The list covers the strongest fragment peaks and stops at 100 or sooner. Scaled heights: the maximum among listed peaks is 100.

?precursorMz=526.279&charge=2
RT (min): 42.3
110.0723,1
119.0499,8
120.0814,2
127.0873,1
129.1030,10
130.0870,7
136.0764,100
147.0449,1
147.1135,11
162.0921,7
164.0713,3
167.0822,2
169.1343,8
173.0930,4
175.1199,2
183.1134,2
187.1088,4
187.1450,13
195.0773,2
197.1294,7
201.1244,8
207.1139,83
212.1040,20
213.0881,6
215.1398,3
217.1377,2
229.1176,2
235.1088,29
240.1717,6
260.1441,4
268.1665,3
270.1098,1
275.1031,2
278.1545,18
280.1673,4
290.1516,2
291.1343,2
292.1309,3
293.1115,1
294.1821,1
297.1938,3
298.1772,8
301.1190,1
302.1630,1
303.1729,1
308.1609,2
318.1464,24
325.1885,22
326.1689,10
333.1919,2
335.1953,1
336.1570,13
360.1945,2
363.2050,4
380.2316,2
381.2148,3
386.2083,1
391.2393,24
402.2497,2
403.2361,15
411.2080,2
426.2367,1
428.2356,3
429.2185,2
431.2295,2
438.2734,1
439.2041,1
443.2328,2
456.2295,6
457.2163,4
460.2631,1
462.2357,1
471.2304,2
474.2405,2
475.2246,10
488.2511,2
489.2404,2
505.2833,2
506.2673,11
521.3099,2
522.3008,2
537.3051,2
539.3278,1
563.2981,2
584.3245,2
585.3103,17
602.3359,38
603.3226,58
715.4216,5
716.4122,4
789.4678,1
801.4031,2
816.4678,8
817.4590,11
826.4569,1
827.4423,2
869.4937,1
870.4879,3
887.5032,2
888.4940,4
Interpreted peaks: immonium Y at 136.08, a_2 at 207.11, y_5 at 603.32, b_2 at 235.11, b_3-H2O at 318.15, y_3 at 391.24, y_2 at 278.15, b_3 at 336.16, internal TL-CO at 187.15, y_7 at 817.46, y_1 at 147.11, y_4 at 506.27, y_1-H2O at 129.10, internal N[+0.9840]I-CO at 201.12, internal TL-H2O at 197.13, y_1-NH3 at 130.09, internal PN[+0.9840] at 213.09, internal PN[+0.9840]IM at 457.22, y_2-H2O at 260.14, internal AT at 173.09, y_8 at 888.49, internal TL at 215.14, y_8-H2O at 870.49, a_3 at 308.16, b_4-H2O at 431.23, internal N[+0.9840]I at 229.12, y_4-NH3 at 489.24, y_5++ at 302.16
Top hit: YATLPN[+0.9840]IMK
Estimated probability: 95%
Close rivals: nothing close
Elemental formula: C48H78N10O14S; Calculated mass: 1050.5420 Da; Matched intensity: 61%; Bond coverage: 8 of 8; Protein match: Electron transfer flavoprotein subunit beta (ETFB, P38117); Protein positions: 192-200; Species: Homo sapiens; Residues whose order the peaks leave open: none

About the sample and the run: Origin (species): Homo sapiens. Protease for the digest: trypsin. Spectra were acquired by HCD fragmentation.